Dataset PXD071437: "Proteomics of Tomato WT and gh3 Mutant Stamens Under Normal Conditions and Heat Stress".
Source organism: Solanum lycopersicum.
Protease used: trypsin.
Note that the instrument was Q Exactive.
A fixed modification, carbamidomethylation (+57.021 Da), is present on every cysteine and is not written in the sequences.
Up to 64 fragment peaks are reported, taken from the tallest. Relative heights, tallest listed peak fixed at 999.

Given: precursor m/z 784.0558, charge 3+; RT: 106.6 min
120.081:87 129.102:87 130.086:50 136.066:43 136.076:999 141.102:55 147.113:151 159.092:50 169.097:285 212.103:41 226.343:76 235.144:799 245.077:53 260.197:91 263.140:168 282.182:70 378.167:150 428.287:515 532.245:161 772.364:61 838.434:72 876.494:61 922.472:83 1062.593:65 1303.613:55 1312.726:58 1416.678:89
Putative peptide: YVDEPAFTDLHWGMFIPAIK (confidence 99%)
Molecular formula: C113H160N24O29S
Explained intensity: 88%
Bond coverage: 10 of 19
Residues whose order the peaks leave open: Y1-V2, P5-A6, F7-D9, L10-H11, G13-I16, P17-A18
Fragment matches: 120.081 imm(F) | 129.102 y1-H2O | 130.086 y1-NH3 | 136.076 imm(Y) | 141.102 internal-PA-CO | 147.113 y1 | 159.092 imm(W) | 169.097 internal-PA | 235.144 a2 | 245.077 internal-DE | 260.197 y2 | 263.140 b2 | 282.182 internal-IPA | 378.167 b3 | 428.287 y4 | 838.434 y14^2+ | 876.494 y8 | 922.472 y16^2+ | 1062.593 y9 | 1312.726 y11